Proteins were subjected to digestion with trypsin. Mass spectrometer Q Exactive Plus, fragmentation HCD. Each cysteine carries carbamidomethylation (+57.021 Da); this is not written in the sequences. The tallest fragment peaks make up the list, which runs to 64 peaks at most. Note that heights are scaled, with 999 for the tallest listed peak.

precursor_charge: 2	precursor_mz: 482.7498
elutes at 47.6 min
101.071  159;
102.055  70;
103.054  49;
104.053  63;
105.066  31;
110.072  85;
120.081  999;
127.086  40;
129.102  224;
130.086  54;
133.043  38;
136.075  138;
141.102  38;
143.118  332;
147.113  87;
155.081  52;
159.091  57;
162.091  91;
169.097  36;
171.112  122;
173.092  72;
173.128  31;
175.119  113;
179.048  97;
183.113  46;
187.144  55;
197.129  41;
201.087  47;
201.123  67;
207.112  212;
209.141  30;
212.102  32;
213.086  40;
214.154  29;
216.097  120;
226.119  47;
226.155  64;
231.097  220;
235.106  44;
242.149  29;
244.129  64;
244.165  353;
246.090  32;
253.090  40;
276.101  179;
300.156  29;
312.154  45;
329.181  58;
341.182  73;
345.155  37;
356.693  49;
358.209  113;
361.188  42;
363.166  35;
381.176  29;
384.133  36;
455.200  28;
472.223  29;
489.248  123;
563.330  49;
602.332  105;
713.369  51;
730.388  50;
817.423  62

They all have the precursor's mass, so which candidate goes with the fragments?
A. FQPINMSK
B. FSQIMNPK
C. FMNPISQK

B (FSQIMNPK). Series b and y, matched ions: 2 for A, 9 for B and 2 for C.

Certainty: 0.99
Ion assignments:
Q immonium 101.07
M immonium 104.05
F immonium 120.08
y1-H2O+ 129.10
y1-NH3+ 130.09
y1+ 147.11
a2+ 207.11
int. NP 212.10
int. QI-CO 214.15
int. SQ 216.10
y2-H2O+ 226.16
b2+ 235.11
int. QI 242.15
y2+ 244.17
int. MN 246.09
int. SQI 329.18
y3-NH3+ 341.18
b3-H2O+ 345.16
y3+ 358.21
b3+ 363.17
y4-NH3+ 472.22
y4+ 489.25
y5+ 602.33
y6-NH3+ 713.37
y6+ 730.39
y7+ 817.42